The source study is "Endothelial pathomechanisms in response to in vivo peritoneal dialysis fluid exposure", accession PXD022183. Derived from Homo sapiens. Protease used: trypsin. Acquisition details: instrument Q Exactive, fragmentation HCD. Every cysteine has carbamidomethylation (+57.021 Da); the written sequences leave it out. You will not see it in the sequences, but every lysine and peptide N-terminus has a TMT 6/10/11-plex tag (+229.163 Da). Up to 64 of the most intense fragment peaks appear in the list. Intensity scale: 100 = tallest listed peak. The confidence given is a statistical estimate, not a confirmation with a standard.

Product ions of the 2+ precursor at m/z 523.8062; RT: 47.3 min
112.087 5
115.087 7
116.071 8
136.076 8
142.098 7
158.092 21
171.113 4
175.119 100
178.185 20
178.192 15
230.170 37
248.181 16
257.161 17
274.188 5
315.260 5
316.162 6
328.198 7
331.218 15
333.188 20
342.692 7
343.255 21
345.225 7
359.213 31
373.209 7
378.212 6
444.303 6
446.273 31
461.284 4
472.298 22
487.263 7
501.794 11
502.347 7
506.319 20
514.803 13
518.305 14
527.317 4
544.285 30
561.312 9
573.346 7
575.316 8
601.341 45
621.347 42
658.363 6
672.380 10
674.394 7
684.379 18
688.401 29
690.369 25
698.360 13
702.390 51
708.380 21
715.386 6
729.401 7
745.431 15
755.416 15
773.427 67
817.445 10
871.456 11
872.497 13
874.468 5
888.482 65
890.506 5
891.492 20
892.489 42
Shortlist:
1. ELEATVR [secure]
Modifications: only the fixed ones
Calculated mass: 1045.5971 Da
Error: +0.7 ppm
Matched intensity: 45%
Taxon: Homo sapiens
Order not shown by the fragments: none
Annotated peaks:
175.119 → y1
773.427 → b5
601.341 → b3
230.170 → tag ion
359.213 → b1
446.273 → y4
688.401 → y6
472.298 → b2
158.092 → y1-NH3
257.161 → y2-NH3
331.218 → a1
745.431 → a5
755.416 → b5-H2O
872.497 → b6
514.803 → precursor-H2O^2+
672.380 → b4
575.316 → y5
573.346 → a3
444.303 → a2
112.087 → Imm-R-NH3
274.188 → y2